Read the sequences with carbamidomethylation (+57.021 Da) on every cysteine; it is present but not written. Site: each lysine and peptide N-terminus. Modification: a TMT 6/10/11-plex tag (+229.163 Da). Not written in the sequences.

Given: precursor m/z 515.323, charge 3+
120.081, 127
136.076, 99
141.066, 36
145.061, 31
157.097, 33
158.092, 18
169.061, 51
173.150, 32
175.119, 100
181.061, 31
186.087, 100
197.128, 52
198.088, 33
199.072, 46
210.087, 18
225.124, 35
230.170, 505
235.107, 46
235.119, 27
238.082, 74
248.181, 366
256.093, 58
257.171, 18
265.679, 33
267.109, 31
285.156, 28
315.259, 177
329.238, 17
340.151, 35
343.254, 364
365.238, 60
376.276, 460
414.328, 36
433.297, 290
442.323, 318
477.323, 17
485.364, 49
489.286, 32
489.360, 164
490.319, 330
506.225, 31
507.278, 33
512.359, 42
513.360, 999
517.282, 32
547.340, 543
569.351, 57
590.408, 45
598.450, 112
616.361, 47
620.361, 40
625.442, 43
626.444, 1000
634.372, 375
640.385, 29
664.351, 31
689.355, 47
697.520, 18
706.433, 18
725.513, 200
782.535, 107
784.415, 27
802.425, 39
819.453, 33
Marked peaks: int(SG) (145.061); int(VG) (157.097); int(GQ-28) (158.092); int(GQ) (186.087); tag ion (230.170); int(VGQ) (285.156); a1 (315.259); b1 (343.254); y1 (376.276); a2 (414.328); y2 (433.297); b2 (442.323); a3 (485.364); y3 (490.319); b3 (513.360); y4 (547.340); a4 (598.450); y5-18 (616.361); b4 (626.444); y5 (634.372); a5 (697.520); b5 (725.513); b6 (782.535); y7-17 (802.425); y7 (819.453)
What it could be:
1. IVALVGQSGGGK | 99%
Mods: only the fixed ones
Monoisotopic mass: 1542.9499 Da
Species: Homo sapiens
Measured neutral mass: 1542.947 Da

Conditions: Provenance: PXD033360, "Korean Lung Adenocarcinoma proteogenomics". Taxonomy: Homo sapiens. Sample details: material: lung tissue; clinical group: never-smoker lung adenocarcinoma without EGFR or ALK alteration; extract: tryptic peptides, high-pH reversed-phase fraction, global proteome; fraction: 4. The protein sample was treated with trypsin for digestion. Data were collected with HCD fragmentation on Q Exactive.